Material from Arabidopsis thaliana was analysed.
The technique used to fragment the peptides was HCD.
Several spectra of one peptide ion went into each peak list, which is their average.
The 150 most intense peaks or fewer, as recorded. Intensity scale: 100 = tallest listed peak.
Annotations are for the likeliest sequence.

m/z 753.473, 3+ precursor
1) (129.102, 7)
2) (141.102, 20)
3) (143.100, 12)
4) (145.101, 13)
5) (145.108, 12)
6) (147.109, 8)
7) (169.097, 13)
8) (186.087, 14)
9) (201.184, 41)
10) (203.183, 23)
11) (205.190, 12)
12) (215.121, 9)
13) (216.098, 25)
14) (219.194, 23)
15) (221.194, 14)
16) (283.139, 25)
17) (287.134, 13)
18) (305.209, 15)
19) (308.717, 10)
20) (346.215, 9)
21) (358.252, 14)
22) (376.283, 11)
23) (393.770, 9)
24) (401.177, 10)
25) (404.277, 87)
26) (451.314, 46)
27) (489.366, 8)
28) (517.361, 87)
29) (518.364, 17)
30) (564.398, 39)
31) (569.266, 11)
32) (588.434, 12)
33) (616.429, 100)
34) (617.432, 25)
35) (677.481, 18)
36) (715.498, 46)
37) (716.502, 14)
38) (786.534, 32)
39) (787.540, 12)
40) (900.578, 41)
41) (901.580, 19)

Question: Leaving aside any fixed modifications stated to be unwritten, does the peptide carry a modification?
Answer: Yes, record an iTRAQ 8-plex tag on the N-terminus and an iTRAQ 8-plex tag on K16.

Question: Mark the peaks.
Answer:
m/z 451.31: y1+
m/z 564.40: y2+
m/z 677.48: y3+
m/z 404.28: b1+
m/z 517.36: b2+
m/z 616.43: b3+
m/z 715.50: b4+
m/z 786.53: b5+
m/z 900.58: b6+
m/z 376.28: a1+
m/z 489.37: a2+
m/z 588.43: a3+
m/z 141.10: int. PA-CO
m/z 169.10: int. PA
m/z 186.09: int. AN
m/z 216.10: int. NT
m/z 283.14: int. ANP
m/z 287.13: int. ANT
m/z 401.18: int. ANTN
m/z 569.27: int. PANTNA
m/z 305.21: whole tag
m/z 518.36: b2+ iso1
m/z 617.43: b3+ iso1
m/z 716.50: b4+ iso1
m/z 787.54: b5+ iso1
m/z 901.58: b6+ iso1

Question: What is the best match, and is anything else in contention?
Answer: [+304.2054]-VLVVANPANTNALILK[+304.2054] (high, 99%)

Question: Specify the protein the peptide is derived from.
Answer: Malate dehydrogenase 1, cytoplasmic (MDH1, P93819), residues 127 to 142; it is shared, with other genes numbering 2.

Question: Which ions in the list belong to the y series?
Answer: y1, y2 and y3.

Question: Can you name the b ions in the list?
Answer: b1, b2, b3, b4, b5 and b6.

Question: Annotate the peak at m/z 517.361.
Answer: mz=517.361; ion=b2+; description=the first 2 residues (VL), charge 1+